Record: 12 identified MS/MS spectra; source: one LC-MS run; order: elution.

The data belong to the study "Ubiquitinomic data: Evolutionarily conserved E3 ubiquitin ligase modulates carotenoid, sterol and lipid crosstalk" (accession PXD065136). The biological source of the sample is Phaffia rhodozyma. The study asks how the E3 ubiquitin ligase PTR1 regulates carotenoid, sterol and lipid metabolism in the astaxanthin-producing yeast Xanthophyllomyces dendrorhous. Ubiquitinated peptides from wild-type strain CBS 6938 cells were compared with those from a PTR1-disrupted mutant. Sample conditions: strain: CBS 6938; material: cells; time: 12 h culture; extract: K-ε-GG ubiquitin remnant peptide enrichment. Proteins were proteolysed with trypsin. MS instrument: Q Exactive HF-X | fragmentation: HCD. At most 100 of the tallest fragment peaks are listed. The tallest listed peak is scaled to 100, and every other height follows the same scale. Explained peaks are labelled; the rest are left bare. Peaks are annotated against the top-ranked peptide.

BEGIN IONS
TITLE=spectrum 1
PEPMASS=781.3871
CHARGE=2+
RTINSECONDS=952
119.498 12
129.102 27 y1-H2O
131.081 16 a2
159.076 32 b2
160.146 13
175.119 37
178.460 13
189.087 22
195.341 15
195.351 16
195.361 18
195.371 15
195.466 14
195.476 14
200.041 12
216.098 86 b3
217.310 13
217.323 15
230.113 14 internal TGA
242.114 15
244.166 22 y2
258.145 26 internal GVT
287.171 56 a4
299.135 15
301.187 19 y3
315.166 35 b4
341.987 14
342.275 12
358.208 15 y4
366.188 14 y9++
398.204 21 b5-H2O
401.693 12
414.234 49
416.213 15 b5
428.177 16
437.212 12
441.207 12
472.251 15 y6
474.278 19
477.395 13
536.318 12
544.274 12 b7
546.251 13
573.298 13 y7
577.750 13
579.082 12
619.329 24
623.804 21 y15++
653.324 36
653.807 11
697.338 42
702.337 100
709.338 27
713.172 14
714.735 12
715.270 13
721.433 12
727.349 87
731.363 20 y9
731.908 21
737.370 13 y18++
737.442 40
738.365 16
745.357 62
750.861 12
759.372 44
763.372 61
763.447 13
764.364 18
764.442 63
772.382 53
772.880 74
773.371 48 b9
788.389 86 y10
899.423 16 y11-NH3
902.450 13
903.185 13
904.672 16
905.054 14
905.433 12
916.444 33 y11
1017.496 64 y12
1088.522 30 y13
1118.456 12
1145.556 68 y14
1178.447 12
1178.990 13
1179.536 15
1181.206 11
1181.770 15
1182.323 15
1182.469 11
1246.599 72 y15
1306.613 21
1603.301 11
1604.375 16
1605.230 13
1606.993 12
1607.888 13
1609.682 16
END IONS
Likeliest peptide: SAGVTGATQGGTTGGGGPK selected as M+1 (prob. 99%)
Molecular formula: C62H105N21O26 | Explained intensity: 36%

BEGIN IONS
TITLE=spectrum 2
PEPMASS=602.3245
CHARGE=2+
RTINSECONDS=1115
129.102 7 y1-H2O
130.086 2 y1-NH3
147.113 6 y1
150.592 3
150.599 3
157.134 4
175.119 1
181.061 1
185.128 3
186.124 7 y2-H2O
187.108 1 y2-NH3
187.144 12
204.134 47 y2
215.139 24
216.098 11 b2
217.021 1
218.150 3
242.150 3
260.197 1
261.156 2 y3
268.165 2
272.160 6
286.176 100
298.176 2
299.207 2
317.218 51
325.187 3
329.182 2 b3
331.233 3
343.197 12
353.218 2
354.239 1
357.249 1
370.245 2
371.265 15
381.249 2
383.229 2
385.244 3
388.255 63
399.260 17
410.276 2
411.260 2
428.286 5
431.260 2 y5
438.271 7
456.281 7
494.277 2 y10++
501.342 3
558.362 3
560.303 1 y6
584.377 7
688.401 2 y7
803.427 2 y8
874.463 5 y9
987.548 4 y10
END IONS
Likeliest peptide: SQLADKEGLGGK selected as M+1 (prob. 99%)
Molecular formula: C50H87N15O19 | Explained intensity: 21%

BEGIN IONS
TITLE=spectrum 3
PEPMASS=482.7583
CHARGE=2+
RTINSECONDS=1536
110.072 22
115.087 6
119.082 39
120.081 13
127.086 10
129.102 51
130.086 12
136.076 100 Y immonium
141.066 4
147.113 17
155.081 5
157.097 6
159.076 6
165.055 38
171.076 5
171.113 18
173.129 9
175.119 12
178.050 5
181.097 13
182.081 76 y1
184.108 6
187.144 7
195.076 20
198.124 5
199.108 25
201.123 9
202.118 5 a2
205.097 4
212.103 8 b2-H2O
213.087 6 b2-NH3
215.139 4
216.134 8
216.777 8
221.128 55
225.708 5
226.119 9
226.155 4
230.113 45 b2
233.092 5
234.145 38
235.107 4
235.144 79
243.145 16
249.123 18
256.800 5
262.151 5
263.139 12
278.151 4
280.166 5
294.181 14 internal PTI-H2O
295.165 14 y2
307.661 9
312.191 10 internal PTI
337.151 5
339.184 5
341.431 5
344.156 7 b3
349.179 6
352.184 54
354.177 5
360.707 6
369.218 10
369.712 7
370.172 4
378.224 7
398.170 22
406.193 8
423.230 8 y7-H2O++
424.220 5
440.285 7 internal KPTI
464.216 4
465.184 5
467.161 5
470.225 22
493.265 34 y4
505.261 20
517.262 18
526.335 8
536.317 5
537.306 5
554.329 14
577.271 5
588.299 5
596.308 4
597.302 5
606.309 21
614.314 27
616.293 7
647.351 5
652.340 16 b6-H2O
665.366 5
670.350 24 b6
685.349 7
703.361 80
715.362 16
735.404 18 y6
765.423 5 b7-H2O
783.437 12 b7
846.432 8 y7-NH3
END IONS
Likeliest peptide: TQNKPTIY (prob. 95%)
Molecular formula: C43H69N11O14 | Explained intensity: 27%

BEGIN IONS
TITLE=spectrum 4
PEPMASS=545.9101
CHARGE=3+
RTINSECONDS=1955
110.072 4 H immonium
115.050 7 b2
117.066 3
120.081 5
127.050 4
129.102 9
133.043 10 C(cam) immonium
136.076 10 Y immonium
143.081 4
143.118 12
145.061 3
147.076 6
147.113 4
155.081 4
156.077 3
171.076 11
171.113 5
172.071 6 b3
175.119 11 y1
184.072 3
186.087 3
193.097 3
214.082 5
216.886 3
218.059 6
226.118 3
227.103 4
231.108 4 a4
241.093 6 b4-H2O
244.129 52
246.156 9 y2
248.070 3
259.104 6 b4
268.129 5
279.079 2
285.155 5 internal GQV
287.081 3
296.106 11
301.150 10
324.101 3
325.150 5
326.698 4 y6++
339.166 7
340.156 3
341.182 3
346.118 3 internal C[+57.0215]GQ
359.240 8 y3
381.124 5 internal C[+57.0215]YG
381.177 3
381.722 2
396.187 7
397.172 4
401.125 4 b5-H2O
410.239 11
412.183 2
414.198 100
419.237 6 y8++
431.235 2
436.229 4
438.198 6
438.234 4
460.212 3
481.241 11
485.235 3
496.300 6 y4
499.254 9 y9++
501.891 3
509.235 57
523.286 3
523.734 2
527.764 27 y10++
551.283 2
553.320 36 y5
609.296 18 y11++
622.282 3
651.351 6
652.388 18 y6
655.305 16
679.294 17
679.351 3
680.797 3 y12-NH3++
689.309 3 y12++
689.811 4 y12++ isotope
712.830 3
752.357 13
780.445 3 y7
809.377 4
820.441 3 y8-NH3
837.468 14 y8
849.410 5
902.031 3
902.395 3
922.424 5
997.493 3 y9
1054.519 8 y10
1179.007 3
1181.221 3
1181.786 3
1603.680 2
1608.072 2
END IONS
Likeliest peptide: GGGSC[+57.0215]YGC[+57.0215]GQVGHLAR (prob. 99%)
Molecular formula: C65H102N24O22S2 | Explained intensity: 33%

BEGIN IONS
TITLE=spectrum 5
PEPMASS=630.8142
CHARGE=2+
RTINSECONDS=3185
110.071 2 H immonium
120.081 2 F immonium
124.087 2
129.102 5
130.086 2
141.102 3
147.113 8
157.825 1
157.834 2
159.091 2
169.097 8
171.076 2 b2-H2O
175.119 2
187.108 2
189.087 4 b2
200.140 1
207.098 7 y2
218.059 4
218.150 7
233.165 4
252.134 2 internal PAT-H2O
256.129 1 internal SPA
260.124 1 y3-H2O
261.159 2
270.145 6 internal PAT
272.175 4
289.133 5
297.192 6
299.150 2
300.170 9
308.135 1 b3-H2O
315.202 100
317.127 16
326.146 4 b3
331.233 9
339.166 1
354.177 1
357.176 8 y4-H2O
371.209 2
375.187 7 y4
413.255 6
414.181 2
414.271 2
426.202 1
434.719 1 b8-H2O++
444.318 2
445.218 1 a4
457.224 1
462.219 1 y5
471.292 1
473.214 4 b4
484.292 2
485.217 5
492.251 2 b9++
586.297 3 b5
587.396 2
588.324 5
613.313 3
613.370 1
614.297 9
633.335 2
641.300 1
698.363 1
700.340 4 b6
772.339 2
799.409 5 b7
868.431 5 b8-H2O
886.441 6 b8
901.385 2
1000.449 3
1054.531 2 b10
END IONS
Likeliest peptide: TSHFLNVSPATS (prob. 99%)
Molecular formula: C55H85N15O19 | Explained intensity: 24%

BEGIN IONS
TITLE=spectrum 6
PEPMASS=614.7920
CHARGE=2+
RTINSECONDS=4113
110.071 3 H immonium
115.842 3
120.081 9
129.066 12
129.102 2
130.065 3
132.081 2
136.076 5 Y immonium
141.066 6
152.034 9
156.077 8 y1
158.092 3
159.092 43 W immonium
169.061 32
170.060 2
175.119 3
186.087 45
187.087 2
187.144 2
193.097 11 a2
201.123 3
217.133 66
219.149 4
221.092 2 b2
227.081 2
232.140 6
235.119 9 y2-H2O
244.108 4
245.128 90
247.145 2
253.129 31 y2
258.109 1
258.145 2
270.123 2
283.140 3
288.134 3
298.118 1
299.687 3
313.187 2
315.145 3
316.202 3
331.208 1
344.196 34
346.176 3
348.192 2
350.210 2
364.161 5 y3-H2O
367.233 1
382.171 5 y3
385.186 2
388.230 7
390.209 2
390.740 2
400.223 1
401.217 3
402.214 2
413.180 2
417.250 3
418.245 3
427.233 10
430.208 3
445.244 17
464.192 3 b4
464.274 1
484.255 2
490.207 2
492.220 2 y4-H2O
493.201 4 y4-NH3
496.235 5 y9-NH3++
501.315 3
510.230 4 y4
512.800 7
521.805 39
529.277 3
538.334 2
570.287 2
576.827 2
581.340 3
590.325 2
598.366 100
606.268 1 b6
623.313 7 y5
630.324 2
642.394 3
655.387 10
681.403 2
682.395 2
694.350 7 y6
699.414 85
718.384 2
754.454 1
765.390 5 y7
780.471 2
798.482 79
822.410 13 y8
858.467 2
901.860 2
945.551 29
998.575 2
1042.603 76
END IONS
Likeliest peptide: GYWGAALQEPH (prob. 99%)
Molecular formula: C57H77N15O16 | Explained intensity: 16%

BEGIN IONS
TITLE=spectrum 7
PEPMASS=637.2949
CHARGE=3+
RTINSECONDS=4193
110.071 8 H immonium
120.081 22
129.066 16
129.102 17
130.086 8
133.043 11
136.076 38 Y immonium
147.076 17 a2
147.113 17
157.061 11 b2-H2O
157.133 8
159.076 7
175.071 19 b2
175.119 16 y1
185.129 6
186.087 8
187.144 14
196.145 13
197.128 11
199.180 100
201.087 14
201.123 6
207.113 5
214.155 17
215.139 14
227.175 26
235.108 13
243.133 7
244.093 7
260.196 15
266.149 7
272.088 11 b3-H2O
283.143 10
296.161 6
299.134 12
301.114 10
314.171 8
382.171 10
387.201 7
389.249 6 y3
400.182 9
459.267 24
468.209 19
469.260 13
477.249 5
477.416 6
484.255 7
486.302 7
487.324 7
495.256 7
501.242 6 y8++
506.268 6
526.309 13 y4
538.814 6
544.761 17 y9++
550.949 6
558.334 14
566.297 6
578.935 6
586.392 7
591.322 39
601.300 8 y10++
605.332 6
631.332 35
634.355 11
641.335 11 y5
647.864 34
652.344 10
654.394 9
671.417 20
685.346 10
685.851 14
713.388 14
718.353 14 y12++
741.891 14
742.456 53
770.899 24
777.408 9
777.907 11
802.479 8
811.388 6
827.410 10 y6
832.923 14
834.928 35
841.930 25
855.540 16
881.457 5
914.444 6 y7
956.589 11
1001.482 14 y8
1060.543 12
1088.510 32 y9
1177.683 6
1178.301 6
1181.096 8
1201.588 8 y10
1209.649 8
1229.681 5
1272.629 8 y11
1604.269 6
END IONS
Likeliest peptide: SSDGQYALSSSWDHTLR (prob. 99%)
Molecular formula: C81H120N24O30 | Explained intensity: 20%

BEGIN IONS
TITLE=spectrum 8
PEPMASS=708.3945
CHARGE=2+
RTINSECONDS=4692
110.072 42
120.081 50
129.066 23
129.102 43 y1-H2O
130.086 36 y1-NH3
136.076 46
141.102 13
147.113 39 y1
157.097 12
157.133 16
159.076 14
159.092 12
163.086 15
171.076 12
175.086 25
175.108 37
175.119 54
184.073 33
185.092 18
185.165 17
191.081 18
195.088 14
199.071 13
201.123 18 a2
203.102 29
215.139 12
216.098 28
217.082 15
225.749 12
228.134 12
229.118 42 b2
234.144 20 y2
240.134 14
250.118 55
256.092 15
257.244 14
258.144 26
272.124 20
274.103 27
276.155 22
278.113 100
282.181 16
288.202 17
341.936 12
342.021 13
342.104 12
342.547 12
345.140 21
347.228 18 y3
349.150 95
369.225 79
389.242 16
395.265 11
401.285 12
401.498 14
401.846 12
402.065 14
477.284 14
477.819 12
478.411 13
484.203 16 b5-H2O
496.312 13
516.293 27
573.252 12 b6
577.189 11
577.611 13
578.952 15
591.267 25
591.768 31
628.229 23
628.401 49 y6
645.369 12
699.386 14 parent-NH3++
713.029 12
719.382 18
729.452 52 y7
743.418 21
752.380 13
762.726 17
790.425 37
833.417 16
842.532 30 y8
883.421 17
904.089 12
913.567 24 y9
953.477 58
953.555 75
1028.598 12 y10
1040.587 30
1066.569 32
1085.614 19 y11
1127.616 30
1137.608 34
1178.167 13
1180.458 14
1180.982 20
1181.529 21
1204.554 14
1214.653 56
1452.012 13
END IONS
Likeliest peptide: LDTGDAITPALLSK selected as M+1 (prob. 99%)
Molecular formula: C62H107N15O22 | Explained intensity: 18%

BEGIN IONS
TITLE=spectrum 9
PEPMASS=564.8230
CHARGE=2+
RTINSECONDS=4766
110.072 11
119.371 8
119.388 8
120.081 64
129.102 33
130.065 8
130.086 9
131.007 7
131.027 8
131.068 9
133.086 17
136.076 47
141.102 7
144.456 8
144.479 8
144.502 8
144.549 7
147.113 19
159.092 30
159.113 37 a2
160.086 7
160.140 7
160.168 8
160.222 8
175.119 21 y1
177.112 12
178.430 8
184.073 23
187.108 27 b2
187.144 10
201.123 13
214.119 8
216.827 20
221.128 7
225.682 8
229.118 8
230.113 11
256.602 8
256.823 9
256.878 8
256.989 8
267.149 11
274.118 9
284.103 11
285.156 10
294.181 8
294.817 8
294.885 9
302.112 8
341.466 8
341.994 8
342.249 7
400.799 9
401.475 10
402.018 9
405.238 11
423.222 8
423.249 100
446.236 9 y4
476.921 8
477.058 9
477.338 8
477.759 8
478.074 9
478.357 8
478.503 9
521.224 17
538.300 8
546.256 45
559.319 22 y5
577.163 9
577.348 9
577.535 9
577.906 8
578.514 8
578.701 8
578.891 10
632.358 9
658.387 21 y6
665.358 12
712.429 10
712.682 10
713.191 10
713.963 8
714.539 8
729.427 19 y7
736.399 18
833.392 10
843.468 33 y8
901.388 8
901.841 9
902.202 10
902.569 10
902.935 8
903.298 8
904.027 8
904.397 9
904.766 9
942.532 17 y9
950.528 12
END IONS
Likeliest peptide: SVVNAVLEAAR (prob. 99%)
Molecular formula: C48H85N15O16 | Explained intensity: 15%

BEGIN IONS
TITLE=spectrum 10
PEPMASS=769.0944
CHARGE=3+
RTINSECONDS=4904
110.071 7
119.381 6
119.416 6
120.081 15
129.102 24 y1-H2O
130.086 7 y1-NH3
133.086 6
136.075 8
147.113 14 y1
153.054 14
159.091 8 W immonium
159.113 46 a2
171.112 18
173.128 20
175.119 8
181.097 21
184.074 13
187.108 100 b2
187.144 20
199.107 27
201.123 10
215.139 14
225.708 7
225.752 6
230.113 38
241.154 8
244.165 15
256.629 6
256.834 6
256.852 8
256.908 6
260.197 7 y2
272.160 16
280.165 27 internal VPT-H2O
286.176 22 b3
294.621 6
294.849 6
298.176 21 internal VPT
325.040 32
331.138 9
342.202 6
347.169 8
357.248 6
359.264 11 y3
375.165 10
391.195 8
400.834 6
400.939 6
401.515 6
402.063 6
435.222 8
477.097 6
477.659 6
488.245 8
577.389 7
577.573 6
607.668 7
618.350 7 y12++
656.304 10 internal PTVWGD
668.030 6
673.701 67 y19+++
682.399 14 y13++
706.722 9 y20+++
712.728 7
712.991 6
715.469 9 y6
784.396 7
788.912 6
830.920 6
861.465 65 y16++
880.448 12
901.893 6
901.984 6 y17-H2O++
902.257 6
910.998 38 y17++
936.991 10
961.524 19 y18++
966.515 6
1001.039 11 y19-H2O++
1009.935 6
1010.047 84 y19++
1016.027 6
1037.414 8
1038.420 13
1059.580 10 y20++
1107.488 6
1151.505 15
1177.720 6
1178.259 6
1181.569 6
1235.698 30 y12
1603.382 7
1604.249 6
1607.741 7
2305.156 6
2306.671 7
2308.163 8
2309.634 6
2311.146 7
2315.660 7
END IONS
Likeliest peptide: SVVPTVWGDKPGPGPDKLDVLK selected as M+1 (prob. 99%)
Molecular formula: C106H170N26O31 | Explained intensity: 49%

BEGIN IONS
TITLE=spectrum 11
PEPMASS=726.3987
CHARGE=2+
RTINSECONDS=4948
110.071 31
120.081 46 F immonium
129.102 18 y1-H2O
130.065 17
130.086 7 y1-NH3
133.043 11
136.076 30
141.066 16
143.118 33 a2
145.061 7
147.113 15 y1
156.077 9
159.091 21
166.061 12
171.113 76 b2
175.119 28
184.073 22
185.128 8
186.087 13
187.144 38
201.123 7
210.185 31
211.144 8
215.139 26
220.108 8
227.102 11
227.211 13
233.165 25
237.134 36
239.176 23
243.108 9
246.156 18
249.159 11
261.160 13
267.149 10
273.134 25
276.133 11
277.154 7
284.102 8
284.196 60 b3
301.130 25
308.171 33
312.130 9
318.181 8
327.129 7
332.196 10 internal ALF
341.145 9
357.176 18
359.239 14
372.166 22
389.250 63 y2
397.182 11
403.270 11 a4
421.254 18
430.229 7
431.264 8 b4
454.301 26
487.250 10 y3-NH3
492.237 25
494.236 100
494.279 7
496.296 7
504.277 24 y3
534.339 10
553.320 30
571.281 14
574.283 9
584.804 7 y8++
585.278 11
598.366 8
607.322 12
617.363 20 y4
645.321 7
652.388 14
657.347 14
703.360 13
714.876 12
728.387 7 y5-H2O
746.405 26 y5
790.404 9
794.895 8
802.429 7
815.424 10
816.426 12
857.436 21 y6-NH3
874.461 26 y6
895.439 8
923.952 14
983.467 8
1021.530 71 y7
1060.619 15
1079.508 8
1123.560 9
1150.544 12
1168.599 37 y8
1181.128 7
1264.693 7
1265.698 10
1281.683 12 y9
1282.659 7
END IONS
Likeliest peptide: VALFFQELDK[+114.0429]K (prob. 99%)
Molecular formula: C68H106N16O19 | Explained intensity: 33%

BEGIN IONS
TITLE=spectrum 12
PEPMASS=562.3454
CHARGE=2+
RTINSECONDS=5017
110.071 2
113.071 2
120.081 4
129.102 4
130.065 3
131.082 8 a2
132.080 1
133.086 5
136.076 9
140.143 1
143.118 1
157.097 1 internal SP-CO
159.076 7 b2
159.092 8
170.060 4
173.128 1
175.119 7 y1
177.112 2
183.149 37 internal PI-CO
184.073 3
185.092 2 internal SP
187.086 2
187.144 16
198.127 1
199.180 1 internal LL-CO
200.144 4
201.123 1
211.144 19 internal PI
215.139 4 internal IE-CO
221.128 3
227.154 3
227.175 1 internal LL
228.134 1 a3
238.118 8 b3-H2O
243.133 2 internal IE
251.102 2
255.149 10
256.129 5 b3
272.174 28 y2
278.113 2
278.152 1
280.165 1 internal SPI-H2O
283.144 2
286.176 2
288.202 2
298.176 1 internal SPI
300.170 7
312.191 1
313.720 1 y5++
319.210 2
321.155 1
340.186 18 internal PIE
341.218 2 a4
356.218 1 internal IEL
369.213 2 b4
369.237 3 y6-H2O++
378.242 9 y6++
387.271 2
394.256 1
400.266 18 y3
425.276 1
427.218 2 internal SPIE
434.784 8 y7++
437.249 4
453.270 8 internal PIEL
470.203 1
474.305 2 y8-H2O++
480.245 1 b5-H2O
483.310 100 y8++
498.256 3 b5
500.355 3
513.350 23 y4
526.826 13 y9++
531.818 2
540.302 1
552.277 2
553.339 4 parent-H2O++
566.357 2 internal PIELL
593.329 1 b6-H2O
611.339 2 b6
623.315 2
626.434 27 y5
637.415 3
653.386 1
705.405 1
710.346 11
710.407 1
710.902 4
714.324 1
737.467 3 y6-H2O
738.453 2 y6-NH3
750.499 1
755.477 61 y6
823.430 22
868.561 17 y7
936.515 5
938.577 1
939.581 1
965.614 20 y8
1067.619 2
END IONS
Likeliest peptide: ASPIELLKPR (prob. 99%)
Molecular formula: C51H90N14O14 | Explained intensity: 72%